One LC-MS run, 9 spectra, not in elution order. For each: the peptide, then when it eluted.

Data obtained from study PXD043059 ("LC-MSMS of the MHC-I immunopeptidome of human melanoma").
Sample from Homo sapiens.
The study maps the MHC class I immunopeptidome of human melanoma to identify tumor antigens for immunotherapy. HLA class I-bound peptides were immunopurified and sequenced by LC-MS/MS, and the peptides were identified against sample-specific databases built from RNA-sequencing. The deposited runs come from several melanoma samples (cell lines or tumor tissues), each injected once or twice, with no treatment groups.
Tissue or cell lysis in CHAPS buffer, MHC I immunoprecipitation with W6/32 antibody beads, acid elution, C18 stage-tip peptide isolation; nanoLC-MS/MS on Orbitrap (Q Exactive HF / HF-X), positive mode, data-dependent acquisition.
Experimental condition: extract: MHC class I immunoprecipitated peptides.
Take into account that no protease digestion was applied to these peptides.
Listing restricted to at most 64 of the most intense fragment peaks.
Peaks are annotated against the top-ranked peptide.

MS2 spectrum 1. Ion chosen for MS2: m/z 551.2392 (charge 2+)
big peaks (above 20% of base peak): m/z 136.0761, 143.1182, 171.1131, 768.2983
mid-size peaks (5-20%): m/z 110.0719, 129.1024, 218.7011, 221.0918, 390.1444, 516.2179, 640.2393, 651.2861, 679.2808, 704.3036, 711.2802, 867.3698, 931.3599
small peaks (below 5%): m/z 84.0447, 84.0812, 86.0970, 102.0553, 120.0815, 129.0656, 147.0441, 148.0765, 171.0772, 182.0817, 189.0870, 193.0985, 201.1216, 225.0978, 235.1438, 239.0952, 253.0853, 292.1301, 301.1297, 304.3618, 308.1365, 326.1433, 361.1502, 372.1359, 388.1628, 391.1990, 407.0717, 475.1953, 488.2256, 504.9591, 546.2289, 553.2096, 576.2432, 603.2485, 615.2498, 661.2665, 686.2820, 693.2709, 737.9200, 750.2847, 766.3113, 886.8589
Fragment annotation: y2 at 253.0853 | y3 at 390.1444 | y4 at 553.2096 | y5 at 640.2393 | y6 at 711.2802 | y7 at 768.2983 | y8 at 931.3599 | b2 at 171.1131 | b4 at 391.1990 | y1-CH4SO at 102.0553 | y2-CH4SO at 189.0870 | y3-CH4SO at 326.1433 | y3-H2O at 372.1359 | y5-CH4SO at 576.2432 | y6-H2O at 693.2709 | y7-CH4SO at 704.3036 | y7-H2O at 750.2847 | y8-CH4SO at 867.3698 | a2 at 143.1182 | GA internal at 129.0656 | YG-CO internal at 193.0985 | YG internal at 221.0918 | HS internal at 225.0978 | YGA internal at 292.1301 | YH internal at 301.1297 | SYH internal at 388.1628 | SYHS internal at 475.1953 | immonium H at 110.0719 | immonium Y at 136.0761
Call: AVYGASYHSM(+15.99), probability 99%
Elution time: 35.9 minutes

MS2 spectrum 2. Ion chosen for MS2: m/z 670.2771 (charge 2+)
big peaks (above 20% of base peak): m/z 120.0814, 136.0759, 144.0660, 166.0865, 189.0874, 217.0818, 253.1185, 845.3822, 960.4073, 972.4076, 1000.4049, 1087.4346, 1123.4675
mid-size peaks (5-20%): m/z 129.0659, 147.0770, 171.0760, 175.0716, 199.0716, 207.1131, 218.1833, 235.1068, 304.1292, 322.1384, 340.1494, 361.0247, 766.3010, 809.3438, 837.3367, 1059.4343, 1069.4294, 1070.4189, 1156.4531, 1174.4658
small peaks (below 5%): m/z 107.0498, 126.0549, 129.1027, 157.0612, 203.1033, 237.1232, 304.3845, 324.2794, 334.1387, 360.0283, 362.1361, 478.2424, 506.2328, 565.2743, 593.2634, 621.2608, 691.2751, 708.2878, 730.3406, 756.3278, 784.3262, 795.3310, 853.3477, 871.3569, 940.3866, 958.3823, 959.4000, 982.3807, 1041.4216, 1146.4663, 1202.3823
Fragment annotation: y1 at 166.0865 | y2 at 253.1185 | y3 at 340.1494 | y7 at 845.3822 | y8 at 960.4073 | y9 at 1123.4675 | b2 at 217.0818 | b6 at 766.3010 | b7 at 837.3367 | b8 at 1000.4049 | b9 at 1087.4346 | b10 at 1174.4658 | y2-H2O at 235.1068 | y3-H2O at 322.1384 | b2-H2O at 199.0716 | b3-H2O at 362.1361 | b9-H2O at 1069.4294 | b10-H2O at 1156.4531 | a2 at 189.0874 | a7 at 809.3438 | a8 at 972.4076 | a9 at 1059.4343 | a10 at 1146.4663 | SS-CO internal at 147.0770 | SS-H2O internal at 157.0612 | SS internal at 175.0716 | RAYS internal at 478.2424 | DRAY internal at 506.2328 | immonium F at 120.0814 | immonium Y at 136.0759
Call: DTYDDRAYSSF, probability 99%
Elution time: 58.7 minutes

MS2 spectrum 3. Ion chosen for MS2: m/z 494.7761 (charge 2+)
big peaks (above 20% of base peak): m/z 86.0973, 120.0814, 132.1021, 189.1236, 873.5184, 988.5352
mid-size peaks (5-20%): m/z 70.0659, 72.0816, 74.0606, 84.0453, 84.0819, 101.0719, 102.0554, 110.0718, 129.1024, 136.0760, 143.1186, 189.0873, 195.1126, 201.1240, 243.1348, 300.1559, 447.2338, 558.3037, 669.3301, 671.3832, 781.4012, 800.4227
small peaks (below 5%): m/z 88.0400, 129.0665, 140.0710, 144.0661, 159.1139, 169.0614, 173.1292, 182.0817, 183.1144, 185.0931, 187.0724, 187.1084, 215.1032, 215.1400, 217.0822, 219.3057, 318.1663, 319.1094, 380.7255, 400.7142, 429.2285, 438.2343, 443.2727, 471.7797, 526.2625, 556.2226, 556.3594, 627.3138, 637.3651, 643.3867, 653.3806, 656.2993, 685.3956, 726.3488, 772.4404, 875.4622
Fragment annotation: y1 at 132.1021 | y2 at 189.1236 | y3 at 318.1663 | y8 at 873.5184 | b2 at 217.0822 | b5 at 558.3037 | b6 at 671.3832 | b7 at 800.4227 | b7++ at 400.7142 | b8++ at 429.2285 | y3-H2O at 300.1559 | b6-H2O at 653.3806 | a1 at 88.0400 | a2 at 189.0873 | a6 at 643.3867 | EG-H2O internal at 169.0614 | EG internal at 187.0724 | LE-CO internal at 215.1400 | LE internal at 243.1348 | TRGK internal at 443.2727 | immonium T at 74.0606 | immonium E-H2O at 84.0453 | immonium K-NH3 at 84.0819 | immonium L/I at 86.0973 | immonium E at 102.0554
Call: DTRGKLEGL, probability 99%
Elution time: 44.0 minutes

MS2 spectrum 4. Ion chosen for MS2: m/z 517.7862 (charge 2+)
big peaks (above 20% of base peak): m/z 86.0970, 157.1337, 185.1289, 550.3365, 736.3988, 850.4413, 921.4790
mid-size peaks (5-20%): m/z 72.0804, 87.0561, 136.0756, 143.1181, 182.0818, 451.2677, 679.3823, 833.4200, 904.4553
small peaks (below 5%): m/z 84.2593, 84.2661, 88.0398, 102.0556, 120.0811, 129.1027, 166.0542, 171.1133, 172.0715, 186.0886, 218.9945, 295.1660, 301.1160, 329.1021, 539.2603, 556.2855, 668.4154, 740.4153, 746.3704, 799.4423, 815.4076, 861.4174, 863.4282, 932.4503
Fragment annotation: y1 at 182.0818 | y2 at 295.1660 | y3 at 451.2677 | y4 at 550.3365 | y5 at 679.3823 | y6 at 736.3988 | y7 at 850.4413 | y8 at 921.4790 | b2 at 185.1289 | b7 at 740.4153 | y7-NH3 at 833.4200 | y8-NH3 at 904.4553 | a2 at 157.1337 | NG internal at 172.0715 | AN internal at 186.0886 | NGE internal at 301.1160 | immonium V at 72.0804 | immonium L/I at 86.0970 | immonium N at 87.0561 | immonium E at 102.0556 | immonium Y at 136.0756
Call: LANGEVRIY, probability 99%
Elution time: 56.9 minutes

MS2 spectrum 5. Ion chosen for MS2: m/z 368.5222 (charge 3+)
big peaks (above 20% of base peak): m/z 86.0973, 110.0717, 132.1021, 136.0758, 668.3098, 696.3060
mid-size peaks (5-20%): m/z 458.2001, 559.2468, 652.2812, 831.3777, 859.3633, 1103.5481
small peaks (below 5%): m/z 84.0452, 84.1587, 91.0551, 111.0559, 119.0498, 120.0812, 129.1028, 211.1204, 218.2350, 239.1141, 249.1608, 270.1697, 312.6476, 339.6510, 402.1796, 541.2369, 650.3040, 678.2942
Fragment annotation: y1 at 132.1021 | b4 at 458.2001 | b5 at 559.2468 | b6 at 696.3060 | b7 at 859.3633 | b2-NH3 at 211.1204 | b5-H2O at 541.2369 | b6-H2O at 678.2942 | b6-H2O++ at 339.6510 | a6 at 668.3098 | a7 at 831.3777 | parent at 1103.5481 | TH internal at 239.1141 | THY internal at 402.1796 | immonium L/I at 86.0973 | immonium H at 110.0717 | immonium Y at 136.0758
Call: ARDDTHYLL, probability 99%
Elution time: 53.6 minutes

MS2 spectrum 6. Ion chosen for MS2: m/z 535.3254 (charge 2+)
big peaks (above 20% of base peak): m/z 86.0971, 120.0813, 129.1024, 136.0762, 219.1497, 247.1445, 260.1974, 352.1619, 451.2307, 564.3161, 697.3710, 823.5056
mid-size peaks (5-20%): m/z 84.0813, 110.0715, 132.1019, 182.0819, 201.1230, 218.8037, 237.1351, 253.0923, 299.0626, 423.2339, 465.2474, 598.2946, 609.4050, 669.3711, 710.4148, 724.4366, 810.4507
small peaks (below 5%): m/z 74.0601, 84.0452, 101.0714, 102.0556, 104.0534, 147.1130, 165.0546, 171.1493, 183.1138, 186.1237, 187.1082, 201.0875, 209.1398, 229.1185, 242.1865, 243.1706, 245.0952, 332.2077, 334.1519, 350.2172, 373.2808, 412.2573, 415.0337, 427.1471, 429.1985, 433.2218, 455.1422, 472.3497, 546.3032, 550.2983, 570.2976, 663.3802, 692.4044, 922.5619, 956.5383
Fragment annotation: y1 at 132.1019 | y2 at 260.1974 | y3 at 373.2808 | y4 at 472.3497 | y5 at 609.4050 | y6 at 724.4366 | y7 at 823.5056 | y7++ at 412.2573 | b2 at 247.1445 | b5 at 598.2946 | b6 at 697.3710 | b7 at 810.4507 | y2-H2O at 242.1865 | y2-NH3 at 243.1706 | a2 at 219.1497 | a6 at 669.3711 | HV-CO internal at 209.1398 | HV internal at 237.1351 | DH internal at 253.0923 | HVI internal at 350.2172 | VDH internal at 352.1619 | VVDH internal at 451.2307 | DHVI internal at 465.2474 | immonium K-NH3 at 84.0813 | immonium L/I at 86.0971 | immonium H at 110.0715 | immonium F at 120.0813
Call: FVVDHVIKI, probability 99%
Elution time: 74.3 minutes

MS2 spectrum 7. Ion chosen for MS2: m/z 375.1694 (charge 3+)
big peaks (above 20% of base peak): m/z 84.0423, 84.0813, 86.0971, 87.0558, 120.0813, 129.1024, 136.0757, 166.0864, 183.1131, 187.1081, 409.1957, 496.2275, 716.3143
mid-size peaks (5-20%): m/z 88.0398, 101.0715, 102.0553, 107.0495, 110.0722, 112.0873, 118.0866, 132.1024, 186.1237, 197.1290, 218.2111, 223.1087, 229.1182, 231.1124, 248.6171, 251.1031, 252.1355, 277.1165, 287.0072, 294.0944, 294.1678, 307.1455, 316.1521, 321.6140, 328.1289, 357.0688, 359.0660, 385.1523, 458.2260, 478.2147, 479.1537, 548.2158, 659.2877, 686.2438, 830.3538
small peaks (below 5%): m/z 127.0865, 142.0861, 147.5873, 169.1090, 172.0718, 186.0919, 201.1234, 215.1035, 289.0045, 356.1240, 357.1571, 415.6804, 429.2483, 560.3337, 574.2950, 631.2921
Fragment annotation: y1 at 166.0864 | b2 at 294.1678 | b2++ at 147.5873 | b3 at 409.1957 | b4 at 496.2275 | b4++ at 248.6171 | b5 at 659.2877 | b6 at 716.3143 | b7 at 830.3538 | b7++ at 415.6804 | y2-NH3 at 277.1165 | b4-H2O at 478.2147 | a5 at 631.2921 | immonium N at 87.0558 | immonium D at 88.0398 | immonium Q at 101.0715 | immonium H at 110.0722 | immonium R-NH3 at 112.0873 | immonium F at 120.0813 | immonium Y at 136.0757
Call: RHDSYGNQF, probability 99%
Elution time: 32.2 minutes

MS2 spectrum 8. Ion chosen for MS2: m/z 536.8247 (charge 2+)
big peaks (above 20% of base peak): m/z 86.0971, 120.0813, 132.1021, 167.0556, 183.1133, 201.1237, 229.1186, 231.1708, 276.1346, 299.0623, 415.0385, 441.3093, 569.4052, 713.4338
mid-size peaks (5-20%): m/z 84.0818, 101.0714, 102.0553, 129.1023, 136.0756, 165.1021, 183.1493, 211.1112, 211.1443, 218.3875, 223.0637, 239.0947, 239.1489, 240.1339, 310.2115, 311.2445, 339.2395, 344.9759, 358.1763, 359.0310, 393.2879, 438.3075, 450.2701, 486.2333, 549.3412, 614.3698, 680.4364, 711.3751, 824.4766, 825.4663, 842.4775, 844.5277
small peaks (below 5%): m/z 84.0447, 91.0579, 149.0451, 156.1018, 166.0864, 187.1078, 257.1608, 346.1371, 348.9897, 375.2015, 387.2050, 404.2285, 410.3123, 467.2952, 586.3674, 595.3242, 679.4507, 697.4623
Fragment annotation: y1 at 132.1021 | y2 at 231.1708 | y4 at 441.3093 | y5 at 569.4052 | y6 at 697.4623 | y7 at 844.5277 | b2 at 229.1186 | b7 at 842.4775 | y6-NH3 at 680.4364 | b2-H2O at 211.1112 | b3-H2O at 358.1763 | b4-H2O at 486.2333 | a1 at 102.0553 | a2 at 201.1237 | PI-CO internal at 183.1493 | PI internal at 211.1443 | QK internal at 257.1608 | FQ internal at 276.1346 | PIV internal at 310.2115 | KPI internal at 339.2395 | VFQ internal at 375.2015 | FQK internal at 404.2285 | KPIV internal at 438.3075 | QKPI internal at 467.2952 | immonium E-H2O at 84.0447 | immonium K-NH3 at 84.0818 | immonium L/I at 86.0971 | immonium Q at 101.0714 | immonium F at 120.0813
Call: EVFQKPIVL, probability 99%
Elution time: 77.4 minutes

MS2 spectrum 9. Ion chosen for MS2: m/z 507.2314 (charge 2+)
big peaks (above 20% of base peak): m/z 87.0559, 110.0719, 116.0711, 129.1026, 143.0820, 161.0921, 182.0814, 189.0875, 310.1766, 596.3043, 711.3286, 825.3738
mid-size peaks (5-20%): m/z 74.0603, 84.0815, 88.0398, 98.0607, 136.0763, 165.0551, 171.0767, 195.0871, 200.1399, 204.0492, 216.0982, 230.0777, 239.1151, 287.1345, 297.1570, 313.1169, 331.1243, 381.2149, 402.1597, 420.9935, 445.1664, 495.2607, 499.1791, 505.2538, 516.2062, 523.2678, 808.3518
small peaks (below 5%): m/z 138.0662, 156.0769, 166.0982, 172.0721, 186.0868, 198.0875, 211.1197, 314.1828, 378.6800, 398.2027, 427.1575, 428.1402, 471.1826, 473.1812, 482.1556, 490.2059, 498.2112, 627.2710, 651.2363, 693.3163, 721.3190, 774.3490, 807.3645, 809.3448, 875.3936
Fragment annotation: y1 at 182.0814 | y2 at 310.1766 | y3 at 381.2149 | y4 at 495.2607 | y5 at 596.3043 | y6 at 711.3286 | y7 at 825.3738 | b2 at 189.0875 | y6-H2O at 693.3163 | y7-H2O at 807.3645 | y7-NH3 at 808.3518 | b2-H2O at 171.0767 | a2 at 161.0921 | TNA internal at 287.1345 | TND-H2O internal at 313.1169 | NAK internal at 314.1828 | TND internal at 331.1243 | DTNA internal at 402.1597 | NDTN internal at 445.1664 | immonium T at 74.0603 | immonium K-NH3 at 84.0815 | immonium N at 87.0559 | immonium D at 88.0398 | immonium Y at 136.0763
Call: STNDTNAKY, probability 99%
Elution time: 20.2 minutes